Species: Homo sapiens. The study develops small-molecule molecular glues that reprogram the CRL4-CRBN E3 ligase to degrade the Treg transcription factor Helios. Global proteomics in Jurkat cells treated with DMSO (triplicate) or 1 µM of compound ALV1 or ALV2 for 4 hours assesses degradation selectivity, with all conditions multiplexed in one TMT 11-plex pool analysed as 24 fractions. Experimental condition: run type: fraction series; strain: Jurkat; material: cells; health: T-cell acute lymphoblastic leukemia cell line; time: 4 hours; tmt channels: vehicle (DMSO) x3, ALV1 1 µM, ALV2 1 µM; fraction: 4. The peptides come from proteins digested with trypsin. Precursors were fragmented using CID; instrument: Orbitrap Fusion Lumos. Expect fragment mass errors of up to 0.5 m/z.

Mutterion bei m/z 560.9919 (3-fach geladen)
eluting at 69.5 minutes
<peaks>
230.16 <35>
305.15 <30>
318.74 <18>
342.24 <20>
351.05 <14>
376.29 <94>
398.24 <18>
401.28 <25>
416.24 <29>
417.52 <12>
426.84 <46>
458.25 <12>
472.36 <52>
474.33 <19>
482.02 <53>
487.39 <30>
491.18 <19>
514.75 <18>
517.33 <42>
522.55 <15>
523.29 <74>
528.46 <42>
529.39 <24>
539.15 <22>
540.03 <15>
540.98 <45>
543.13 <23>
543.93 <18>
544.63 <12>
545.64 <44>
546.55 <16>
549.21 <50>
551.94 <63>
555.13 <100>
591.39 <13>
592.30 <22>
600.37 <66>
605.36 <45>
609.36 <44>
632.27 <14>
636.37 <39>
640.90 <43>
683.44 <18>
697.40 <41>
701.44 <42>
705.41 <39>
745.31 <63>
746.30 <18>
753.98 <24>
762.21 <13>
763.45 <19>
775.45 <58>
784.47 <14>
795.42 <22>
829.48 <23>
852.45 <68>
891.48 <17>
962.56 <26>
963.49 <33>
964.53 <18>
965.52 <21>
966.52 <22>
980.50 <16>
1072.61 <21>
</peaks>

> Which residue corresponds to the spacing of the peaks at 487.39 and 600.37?
Here the gap is 112.98, a match for leucine or isoleucine (L/I) with its residue mass of 113.08.

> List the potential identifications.
[+229.1629]-LGSLTQGGEHAILR (prob. 99%)

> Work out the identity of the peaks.
401.28 (y3); 609.36 (y5); 305.15 (y5^2); 795.42 (y7); 398.24 (y7^2); 852.45 (y8); 426.84 (y8^2); 980.50 (y9); 491.18 (y9^2); 487.39 (b3); 600.37 (b4); 701.44 (b5); 829.48 (b6); 1072.61 (b9); 605.36 (b10^2); 640.90 (b11^2); 697.40 (b12^2); 753.98 (b13^2); 591.39 (y5-H2O); 592.30 (y5-NH3); 683.44 (b5-H2O); 472.36 (y4 or b8^2); 555.13 (precursor-H2O^3)

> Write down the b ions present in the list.
b3, b4, b5, b6, b9, b10, b11, b12 and b13.

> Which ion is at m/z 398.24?
m/z: 398.24 | Ion: y7^2 | Description: the last 7 residues (GEHAILR), charge 2+

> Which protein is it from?
Protein kinase C eta type (PRKCH, P24723), residues 597 to 610.

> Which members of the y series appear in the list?
y3, y5, y7, y8 and y9.